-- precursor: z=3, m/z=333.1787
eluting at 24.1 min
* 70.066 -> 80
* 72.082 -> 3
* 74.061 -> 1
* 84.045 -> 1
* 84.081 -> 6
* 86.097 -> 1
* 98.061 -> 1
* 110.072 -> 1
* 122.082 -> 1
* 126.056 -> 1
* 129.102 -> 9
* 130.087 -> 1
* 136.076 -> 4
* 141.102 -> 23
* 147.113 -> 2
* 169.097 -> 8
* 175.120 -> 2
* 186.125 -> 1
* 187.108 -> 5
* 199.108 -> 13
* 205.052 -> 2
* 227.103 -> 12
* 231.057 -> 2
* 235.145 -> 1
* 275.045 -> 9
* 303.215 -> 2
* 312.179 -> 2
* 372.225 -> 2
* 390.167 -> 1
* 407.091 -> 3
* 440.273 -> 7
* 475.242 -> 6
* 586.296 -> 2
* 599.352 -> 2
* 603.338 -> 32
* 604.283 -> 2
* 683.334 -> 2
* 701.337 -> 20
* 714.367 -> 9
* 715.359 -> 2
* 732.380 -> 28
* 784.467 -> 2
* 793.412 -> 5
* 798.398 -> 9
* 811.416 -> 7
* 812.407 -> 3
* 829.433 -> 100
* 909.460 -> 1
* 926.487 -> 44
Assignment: APPEYHRK
Posterior probability: 99%
Modifications: none; Calculated mass: 996.5141 Da; Precursor error: +0.2 ppm; Cleavages seen: 7 of 7; Protein match: Mortality factor 4-like protein 1 (MORF4L1, Q9UBU8); Protein positions: 353-360; Measured neutral mass: 996.514 Da
Fragment ions: y1 147.113 | y1²⁺ 74.061 | y2 303.215 | y3 440.273 | y4 603.338 | y5 732.380 | y6 829.433 | y7 926.487 | b2 169.097 | y1-H2O 129.102 | y1-NH3 130.087 | y5-H2O 714.367 | y5-NH3 715.359 | y6-H2O 811.416 | y6-NH3 812.407 | y7-NH3 909.460 | a2 141.102 | internal PE-CO 199.108 | internal PE 227.103 | internal PEY 390.167 | imm. P 70.066 | imm. E-H2O 84.045 | imm. K-NH3 84.081 | imm. H 110.072 | imm. Y 136.076

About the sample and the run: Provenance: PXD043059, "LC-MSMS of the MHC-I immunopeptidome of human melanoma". The sample comes from Homo sapiens. The sample: extract: MHC class I immunoprecipitated peptides. Was there a digestion step? No, the peptides were measured without protease treatment. The experiment used orbitrap as its mass spectrometer.